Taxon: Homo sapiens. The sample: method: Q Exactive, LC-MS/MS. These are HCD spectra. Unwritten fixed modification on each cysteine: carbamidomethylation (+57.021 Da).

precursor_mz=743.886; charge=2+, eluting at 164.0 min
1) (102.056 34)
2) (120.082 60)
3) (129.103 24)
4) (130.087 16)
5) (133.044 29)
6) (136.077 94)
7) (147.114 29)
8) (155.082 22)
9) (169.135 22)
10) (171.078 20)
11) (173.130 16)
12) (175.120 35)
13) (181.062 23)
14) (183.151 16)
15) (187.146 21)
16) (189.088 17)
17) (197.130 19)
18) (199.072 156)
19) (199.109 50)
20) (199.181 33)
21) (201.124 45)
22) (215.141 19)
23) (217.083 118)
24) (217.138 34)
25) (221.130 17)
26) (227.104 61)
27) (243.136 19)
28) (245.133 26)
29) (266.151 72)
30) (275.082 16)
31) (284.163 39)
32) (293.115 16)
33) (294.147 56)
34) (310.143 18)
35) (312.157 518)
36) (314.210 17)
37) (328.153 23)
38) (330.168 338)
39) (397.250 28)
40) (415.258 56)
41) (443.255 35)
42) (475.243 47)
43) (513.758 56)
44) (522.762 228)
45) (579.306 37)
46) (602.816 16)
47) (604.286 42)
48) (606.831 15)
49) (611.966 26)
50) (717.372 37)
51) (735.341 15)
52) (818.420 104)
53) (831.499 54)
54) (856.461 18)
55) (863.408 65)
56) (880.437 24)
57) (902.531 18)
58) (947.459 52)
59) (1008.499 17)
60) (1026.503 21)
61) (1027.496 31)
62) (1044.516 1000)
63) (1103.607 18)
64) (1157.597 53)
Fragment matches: 175.12 is y1, 475.24 is y3, 604.29 is y4, 717.37 is y5, 818.42 is y6, 947.46 is y7, 1044.52 is y8, 522.76 is y8(2+), 1157.60 is y9, 579.31 is y9(2+), 217.08 is b2, 330.17 is b3, 443.26 is b4, 1026.50 is y8-H2O, 1027.50 is y8-NH3, 513.76 is y8-H2O(2+), 199.07 is b2-H2O, 312.16 is b3-H2O, 102.06 is a1, 189.09 is a2, 415.26 is a4, 173.13 is SL-CO internal, 187.15 is TL-CO internal, 197.13 is TL-H2O internal, 199.11 is PE-CO internal, 201.12 is SL internal, 215.14 is TL internal, 227.10 is PE internal, 243.14 is LE internal, 310.14 is PET-H2O internal, 314.21 is SLL internal, 328.15 is PET internal
Best match: ESLLPETLENWR
Reliability: almost certain, 99%
Modified residues: none
Formula: C66H103N17O22
Share of listed intensity explained: 77%